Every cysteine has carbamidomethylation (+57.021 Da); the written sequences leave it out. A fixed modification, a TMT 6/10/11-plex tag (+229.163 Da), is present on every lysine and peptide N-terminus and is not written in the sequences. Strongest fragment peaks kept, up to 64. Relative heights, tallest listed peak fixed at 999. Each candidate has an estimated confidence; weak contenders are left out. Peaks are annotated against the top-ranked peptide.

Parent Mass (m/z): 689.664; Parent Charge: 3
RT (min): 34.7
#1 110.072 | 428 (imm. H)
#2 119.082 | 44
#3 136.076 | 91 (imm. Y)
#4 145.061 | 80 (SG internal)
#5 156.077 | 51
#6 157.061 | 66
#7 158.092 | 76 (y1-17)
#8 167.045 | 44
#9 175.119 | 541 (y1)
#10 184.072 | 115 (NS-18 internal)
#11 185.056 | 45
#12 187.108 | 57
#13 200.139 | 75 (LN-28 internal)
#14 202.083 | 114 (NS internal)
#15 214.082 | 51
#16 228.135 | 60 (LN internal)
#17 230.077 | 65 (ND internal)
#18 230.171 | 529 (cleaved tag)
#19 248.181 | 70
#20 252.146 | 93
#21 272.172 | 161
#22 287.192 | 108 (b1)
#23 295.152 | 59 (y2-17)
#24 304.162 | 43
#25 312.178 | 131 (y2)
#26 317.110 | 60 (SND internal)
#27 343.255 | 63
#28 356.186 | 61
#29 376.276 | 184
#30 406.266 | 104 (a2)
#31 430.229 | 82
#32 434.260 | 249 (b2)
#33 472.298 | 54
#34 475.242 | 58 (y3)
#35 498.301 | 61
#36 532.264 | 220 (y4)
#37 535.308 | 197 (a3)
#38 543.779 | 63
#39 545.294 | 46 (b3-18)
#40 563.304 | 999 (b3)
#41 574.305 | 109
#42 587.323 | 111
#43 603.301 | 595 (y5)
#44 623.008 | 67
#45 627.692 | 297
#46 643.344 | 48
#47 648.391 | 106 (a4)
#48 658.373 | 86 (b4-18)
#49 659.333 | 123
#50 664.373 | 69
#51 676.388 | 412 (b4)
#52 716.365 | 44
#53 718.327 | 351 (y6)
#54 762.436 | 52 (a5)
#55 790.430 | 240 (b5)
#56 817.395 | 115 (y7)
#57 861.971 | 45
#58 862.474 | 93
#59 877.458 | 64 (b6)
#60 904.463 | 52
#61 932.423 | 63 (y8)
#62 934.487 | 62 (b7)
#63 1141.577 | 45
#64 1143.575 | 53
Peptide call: GFELNSGSNDVDAGYHR
Certainty: 99%
Chemical formula: C85[13C]4H132N25[15N]O31
Calculated mass: 2065.9656 Da
Intensity explained: 73%
Protein's organism: Mus musculus
Observed mass: 2065.970 Da
Order not fixed by the main ion series: S8-N9

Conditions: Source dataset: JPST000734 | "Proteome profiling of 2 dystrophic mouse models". The sample is from Mus musculus. The peptides come from proteins digested with trypsin. Fragmentation was carried out by HCD, with Q Exactive as the instrument.